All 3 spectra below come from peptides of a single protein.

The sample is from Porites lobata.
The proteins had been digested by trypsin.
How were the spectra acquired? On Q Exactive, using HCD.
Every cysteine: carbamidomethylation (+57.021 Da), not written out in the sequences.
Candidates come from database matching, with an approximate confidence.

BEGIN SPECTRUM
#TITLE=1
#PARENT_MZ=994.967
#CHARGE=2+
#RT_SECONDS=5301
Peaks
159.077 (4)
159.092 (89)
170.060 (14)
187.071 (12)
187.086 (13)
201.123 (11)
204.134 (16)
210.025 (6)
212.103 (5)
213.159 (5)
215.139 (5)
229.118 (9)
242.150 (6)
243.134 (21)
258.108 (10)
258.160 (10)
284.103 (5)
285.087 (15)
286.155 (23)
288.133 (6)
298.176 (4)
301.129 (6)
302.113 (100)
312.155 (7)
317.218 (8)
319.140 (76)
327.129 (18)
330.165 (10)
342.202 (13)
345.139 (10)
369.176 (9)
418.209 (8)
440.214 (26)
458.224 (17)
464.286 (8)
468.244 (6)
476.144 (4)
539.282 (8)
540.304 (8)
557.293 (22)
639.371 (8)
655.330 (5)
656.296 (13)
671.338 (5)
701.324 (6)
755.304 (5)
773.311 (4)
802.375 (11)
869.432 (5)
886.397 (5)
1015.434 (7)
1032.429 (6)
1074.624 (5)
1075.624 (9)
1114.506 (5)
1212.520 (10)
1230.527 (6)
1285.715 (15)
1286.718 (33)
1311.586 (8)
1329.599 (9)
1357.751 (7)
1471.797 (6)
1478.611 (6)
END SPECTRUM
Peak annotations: y2 = 319.14 | y3 = 418.21 | b2 = 187.07 | b3 = 258.11 | b4 = 345.14 | b5 = 458.22 | b6 = 557.29 | b7 = 671.34 | b8 = 802.38 | b10 = 1032.43 | b12 = 1230.53 | b13 = 1329.60 | y2-H2O = 301.13 | y2-NH3 = 302.11 | b4-H2O = 327.13 | b5-H2O = 440.21 | b6-H2O = 539.28 | b12-H2O = 1212.52 | b13-H2O = 1311.59 | a2 = 159.08 | int. SL = 201.12 | int. LV = 213.16 | int. LE-CO = 215.14 | int. EV = 229.12 | int. LE = 243.13 | int. VW-CO = 258.16 | int. VW = 286.16 | int. PTV = 298.18 | int. VLE = 342.20 | int. NMDD = 476.14 | int. PTVLE = 540.30 | int. PTVLEV = 639.37 | immonium W = 159.09
Best hit: DAASLVNMDDPTVLEVWN (very strong, 99%)

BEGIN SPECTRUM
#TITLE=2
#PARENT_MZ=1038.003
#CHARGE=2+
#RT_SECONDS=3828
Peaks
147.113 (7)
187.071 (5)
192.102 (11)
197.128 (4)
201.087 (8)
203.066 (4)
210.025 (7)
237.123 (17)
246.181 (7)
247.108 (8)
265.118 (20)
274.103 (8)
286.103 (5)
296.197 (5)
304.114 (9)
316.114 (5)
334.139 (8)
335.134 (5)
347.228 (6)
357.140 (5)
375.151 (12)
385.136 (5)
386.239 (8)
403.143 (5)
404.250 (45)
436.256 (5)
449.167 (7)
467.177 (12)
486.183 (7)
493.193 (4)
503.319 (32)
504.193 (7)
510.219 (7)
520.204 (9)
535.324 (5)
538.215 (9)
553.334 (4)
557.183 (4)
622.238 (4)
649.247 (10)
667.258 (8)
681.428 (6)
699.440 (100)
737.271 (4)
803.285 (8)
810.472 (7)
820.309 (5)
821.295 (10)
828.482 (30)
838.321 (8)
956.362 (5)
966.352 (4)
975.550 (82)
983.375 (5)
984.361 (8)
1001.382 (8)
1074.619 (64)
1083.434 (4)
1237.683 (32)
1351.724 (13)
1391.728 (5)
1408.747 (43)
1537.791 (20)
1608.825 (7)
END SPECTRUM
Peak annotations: y1 = 147.11 | y2 = 246.18 | y3 = 347.23 | y4 = 404.25 | y5 = 503.32 | y7 = 699.44 | y8 = 828.48 | y9 = 975.55 | y10 = 1074.62 | y11 = 1237.68 | y12 = 1351.72 | y13 = 1408.75 | y14 = 1537.79 | y15 = 1608.83 | b2 = 265.12 | b4 = 467.18 | b5 = 538.22 | b6 = 667.26 | b8 = 838.32 | b9 = 1001.38 | y4-H2O = 386.24 | y7-H2O = 681.43 | y8-H2O = 810.47 | y13-NH3 = 1391.73 | b2-H2O = 247.11 | b3-H2O = 334.14 | b4-H2O = 449.17 | b5-H2O = 520.20 | b6-H2O = 649.25 | b8-H2O = 820.31 | b8-NH3 = 821.30 | b9-H2O = 983.38 | b9-NH3 = 984.36 | b10-NH3 = 1083.43 | a2 = 237.12 | a5 = 510.22 | int. DA = 187.07 | int. PV = 197.13 | int. AQ(deam) = 201.09 | int. SD = 203.07 | int. SDA = 274.10 | int. TSD-H2O = 286.10 | int. PVV = 296.20 | int. TSD = 304.11 | int. DAQ(deam) = 316.11 | int. GNY = 335.13 | int. TSDA = 375.15 | int. SDAQ(deam) = 403.14 | int. PVVGTV = 553.33
Best hit: YTSDAQ(deam)GNYVFEPVVGTVK (very strong, 99%)

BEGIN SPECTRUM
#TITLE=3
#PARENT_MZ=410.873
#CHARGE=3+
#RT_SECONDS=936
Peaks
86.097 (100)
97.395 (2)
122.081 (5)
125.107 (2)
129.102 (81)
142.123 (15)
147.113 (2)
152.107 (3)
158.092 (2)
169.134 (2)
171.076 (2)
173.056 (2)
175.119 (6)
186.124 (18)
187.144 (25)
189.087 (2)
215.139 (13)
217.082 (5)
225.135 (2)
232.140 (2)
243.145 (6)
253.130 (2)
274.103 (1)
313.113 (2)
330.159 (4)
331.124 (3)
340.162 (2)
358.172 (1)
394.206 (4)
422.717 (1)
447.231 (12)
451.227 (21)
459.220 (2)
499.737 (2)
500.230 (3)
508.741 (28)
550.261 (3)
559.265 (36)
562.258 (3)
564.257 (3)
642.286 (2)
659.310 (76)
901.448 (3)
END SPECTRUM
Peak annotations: y1 = 175.12 | y2 = 232.14 | y4 = 447.23 | y5 = 562.26 | y6 = 659.31 | y6²⁺ = 330.16 | y7²⁺ = 394.21 | y8²⁺ = 422.72 | y9 = 901.45 | y9²⁺ = 451.23 | y10²⁺ = 508.74 | y11²⁺ = 559.27 | b2 = 215.14 | y1-NH3 = 158.09 | y6-NH3 = 642.29 | y10-H2O²⁺ = 499.74 | y10-NH3²⁺ = 500.23 | y11-H2O²⁺ = 550.26 | a2 = 187.14 | int. DG = 173.06 | int. GK = 186.12 | int. TD-CO = 189.09 | int. TD = 217.08 | int. GGK = 243.15 | int. TDG = 274.10 | int. DNT-H2O = 313.11 | int. DNT = 331.12 | int. DGGK = 358.17 | immonium L/I = 86.10
Best hit: ITDGGKPDNTGR (very strong, 99%)

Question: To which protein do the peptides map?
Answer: Alanine--tRNA ligase (PLOB_00031573, A0ABN8P182).

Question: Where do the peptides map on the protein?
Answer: DAASLVNMDDPTVLEVWN (232-249), ITDGGKPDNTGR (342-353), YTSDAQGNYVFEPVVGTVK (521-539).

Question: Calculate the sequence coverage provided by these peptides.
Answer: The peptides include 49 of the 994 residues of the protein (5%).